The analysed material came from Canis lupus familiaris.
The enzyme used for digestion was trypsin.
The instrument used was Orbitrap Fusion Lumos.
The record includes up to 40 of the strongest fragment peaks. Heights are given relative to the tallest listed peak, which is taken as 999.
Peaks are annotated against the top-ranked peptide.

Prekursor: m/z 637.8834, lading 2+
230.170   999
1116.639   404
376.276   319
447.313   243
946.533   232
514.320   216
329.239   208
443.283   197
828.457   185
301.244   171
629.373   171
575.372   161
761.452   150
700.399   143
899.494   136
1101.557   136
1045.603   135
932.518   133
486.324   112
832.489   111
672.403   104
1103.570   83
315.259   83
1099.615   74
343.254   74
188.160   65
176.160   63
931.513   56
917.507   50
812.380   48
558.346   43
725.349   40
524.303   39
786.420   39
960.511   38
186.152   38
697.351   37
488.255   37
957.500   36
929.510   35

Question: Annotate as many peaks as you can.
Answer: cleaved tag 230.17, a1 301.24, b1 329.24, y1 376.28, b2 443.28, y2 447.31, a3 486.32, b3 514.32, y3-NH3 558.35, y3 575.37, p-NH3^2 629.37, a4 672.40, b4 700.40, y4 761.45, b5 828.46, y5 832.49, b6 899.49, y6-NH3 929.51, y6 946.53

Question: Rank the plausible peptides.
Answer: [TMT6plex]-VNAWQAK[TMT6plex]
Confidence: very strong, 99%
Other possibilities: -

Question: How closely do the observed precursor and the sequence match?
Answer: Taking 637.8847 as the calculated m/z, the error equals -2.0 ppm.

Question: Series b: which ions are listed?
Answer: b1, b2, b3, b4, b5 and b6.

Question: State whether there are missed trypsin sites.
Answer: No site was missed.

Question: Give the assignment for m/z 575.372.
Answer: That's y3 at m/z 575.372, in other words the last 3 residues (QAK), charge 1+.